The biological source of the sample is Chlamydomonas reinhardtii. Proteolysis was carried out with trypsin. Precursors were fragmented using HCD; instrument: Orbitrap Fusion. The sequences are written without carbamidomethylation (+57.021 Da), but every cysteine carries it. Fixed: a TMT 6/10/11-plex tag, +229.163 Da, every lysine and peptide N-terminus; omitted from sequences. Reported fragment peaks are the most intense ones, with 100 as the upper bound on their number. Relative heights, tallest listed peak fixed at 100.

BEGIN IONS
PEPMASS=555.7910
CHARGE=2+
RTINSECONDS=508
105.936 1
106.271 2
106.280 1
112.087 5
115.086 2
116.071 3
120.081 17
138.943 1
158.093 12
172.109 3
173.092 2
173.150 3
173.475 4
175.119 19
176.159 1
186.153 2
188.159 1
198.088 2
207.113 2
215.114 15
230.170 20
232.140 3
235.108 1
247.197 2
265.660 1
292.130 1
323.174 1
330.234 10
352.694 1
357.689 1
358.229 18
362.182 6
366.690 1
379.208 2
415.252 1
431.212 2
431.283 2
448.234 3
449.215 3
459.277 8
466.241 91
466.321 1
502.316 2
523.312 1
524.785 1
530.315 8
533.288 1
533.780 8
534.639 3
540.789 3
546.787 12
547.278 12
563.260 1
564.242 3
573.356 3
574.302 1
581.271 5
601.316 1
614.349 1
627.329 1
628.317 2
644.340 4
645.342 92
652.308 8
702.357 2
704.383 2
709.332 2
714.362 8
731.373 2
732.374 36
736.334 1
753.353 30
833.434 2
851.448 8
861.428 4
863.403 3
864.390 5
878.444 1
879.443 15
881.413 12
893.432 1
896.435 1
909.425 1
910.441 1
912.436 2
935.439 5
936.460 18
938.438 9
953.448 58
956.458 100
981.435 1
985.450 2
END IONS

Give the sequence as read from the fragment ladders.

Neutral mass 1109.567 Da (precursor m/z 555.7910, 2+).

y series, C-terminal end first, starting from the mass of water plus a proton (19.018):
y1 175.119: +156.101 = R
y2 232.140: +57.021 = G
y3 379.208: +147.068 = F
y4 466.241: +87.033 = S
y5 581.271: +115.030 = D
y6 652.308: +71.037 = A
y7 753.353: +101.045 = T
Last y -> MH+ (whole peptide): 357.22 = Q with the terminal +229.16

In the b series, reading runs from the N-terminus and begins at a proton (1.007):
b1 358.229: +357.222 = Q with the terminal +229.16
b2 459.277: +101.048 = T
b3 530.315: +71.038 = A
b4 645.342: +115.027 = D
b5 732.374: +87.032 = S
b6 879.443: +147.069 = F
b7 936.460: +57.017 = G
The last b ion falls 156.10 short of MH+ minus water, which corresponds to R

The spectrum is assigned to QTADSFGR, calculated mass 1109.567 Da.

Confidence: 99%
Assignments: 112.087 R-NH3 immonium; 120.081 F immonium; 158.093 y1-NH3; 173.092 int. TA; 175.119 y1; 207.113 int. SF-CO; 215.114 y2-NH3; 230.170 intact tag; 232.140 y2; 235.108 int. SF; 292.130 int. SFG; 330.234 a1; 358.229 b1; 362.182 y3-NH3; 379.208 y3; 431.283 a2; 448.234 y4-H2O; 449.215 y4-NH3; 459.277 b2; 466.241 y4; 502.316 a3; 530.315 b3; 546.787 prec-H2O²⁺; 547.278 prec-NH3²⁺; 563.260 y5-H2O; 564.242 y5-NH3; 581.271 y5; 627.329 b4-H2O; 628.317 b4-NH3; 645.342 b4; 652.308 y6; 704.383 a5; 714.362 b5-H2O; 732.374 b5; 736.334 y7-NH3; 753.353 y7; 851.448 a6; 861.428 b6-H2O; 879.443 b6; 936.460 b7